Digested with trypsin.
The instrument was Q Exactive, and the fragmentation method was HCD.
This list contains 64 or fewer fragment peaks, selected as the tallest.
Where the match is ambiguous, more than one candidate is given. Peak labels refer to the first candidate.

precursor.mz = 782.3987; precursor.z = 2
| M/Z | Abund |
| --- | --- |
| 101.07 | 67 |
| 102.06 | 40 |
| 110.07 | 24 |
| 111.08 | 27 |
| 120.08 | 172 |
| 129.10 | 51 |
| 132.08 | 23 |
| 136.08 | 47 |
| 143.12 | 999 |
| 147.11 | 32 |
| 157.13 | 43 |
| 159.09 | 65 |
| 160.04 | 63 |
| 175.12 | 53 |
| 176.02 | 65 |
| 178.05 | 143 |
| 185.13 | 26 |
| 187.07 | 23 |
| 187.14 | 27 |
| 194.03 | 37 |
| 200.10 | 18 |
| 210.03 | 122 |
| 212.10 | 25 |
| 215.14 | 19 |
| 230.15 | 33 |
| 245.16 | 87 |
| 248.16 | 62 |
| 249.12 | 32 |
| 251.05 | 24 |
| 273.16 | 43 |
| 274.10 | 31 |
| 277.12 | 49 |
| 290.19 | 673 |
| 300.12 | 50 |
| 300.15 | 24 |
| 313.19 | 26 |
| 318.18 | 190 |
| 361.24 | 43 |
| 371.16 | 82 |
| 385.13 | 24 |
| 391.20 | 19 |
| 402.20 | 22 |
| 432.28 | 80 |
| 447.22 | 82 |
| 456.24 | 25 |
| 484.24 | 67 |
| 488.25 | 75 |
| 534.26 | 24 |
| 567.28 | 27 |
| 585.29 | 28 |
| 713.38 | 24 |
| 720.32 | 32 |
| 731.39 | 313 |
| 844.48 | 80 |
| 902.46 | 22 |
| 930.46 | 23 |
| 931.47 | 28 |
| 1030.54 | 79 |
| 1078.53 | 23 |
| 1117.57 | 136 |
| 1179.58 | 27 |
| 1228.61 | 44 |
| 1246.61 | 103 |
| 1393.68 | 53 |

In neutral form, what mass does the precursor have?
1562.783 Da, obtained as 2 × (m/z − 1.00728).

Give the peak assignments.
mz,ion
147.11,y1+
248.16,y2+
361.24,y3+
432.28,y4+
731.39,y7+
844.48,y8+
1030.54,y10+
1117.57,y11+
1246.61,y12+
1393.68,y13+
318.18,b2+
447.22,b3+
534.26,b4+
720.32,b6+
930.46,b8+
129.10,y1-H2O+
230.15,y2-H2O+
713.38,y7-H2O+
1228.61,y12-H2O+
143.12,a1+
290.19,a2+
902.46,a8+
157.13,internal AL-CO
185.13,internal AL
187.07,internal GE
187.14,internal LT-CO
215.14,internal LT
249.12,internal FE-CO
274.10,internal ESG
277.12,internal FE
300.12,internal PSD
300.15,internal GEL
371.16,internal PSDA
484.24,internal PSDAL
585.29,internal PSDALT
102.06,immonium E
120.08,immonium F

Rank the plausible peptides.
1) [Carbamidomethyl]-LFESGELPSDALTK (85%)
2) something else (15%)

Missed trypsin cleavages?
Zero.